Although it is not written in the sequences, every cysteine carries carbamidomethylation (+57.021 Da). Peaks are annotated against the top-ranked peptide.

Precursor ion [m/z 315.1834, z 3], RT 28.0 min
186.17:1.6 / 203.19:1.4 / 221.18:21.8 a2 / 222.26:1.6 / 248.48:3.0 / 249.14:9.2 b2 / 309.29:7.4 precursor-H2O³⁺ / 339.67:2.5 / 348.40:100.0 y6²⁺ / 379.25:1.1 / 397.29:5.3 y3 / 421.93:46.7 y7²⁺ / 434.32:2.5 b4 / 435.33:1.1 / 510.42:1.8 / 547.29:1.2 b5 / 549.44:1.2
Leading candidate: TFANILHK
Reliability: 95%
Modified residues: none | Mass error: -0.3 ppm | Share of listed intensity explained: 93% | Bonds covered: 4 of 7 | Precursor neutral mass: 942.528 Da

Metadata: Source species: Arabidopsis thaliana. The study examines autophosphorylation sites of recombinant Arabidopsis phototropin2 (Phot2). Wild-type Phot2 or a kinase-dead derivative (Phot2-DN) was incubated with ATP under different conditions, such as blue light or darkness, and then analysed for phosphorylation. Sample conditions: material: recombinant phototropin2 protein; genotype: kinase-dead Phot2 (Phot2-DN). Digested with trypsin. How were the spectra acquired? On LTQ Orbitrap, using CID. Expect fragment mass errors of up to 0.5 m/z.